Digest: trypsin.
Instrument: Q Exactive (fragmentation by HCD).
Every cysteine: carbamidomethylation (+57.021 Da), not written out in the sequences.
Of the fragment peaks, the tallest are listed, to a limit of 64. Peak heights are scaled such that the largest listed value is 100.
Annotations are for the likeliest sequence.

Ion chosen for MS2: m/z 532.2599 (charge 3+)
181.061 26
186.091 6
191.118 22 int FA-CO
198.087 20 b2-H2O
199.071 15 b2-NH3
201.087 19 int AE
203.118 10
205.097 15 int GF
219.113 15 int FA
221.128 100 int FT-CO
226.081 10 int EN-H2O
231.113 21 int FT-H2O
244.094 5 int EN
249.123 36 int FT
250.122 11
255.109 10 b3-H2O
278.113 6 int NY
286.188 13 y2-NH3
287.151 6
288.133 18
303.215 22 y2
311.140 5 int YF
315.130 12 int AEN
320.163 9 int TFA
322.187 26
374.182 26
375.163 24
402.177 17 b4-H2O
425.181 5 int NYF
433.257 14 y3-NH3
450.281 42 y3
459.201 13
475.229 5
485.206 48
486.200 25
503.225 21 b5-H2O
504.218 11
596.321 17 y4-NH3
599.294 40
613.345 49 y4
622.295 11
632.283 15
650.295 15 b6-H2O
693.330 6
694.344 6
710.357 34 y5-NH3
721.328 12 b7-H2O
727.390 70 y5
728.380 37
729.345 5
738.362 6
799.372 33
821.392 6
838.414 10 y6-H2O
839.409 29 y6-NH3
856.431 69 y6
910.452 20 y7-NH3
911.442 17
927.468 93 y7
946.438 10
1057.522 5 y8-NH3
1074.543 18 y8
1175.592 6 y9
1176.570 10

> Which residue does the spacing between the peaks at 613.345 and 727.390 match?
Difference 114.045, in line with asparagine (N) (residue mass 114.043).

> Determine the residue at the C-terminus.
Residue: lysine (K).

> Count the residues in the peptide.
13 residues.

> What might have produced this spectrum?
1. QSGFTFAENYFRK (prob. 0.99)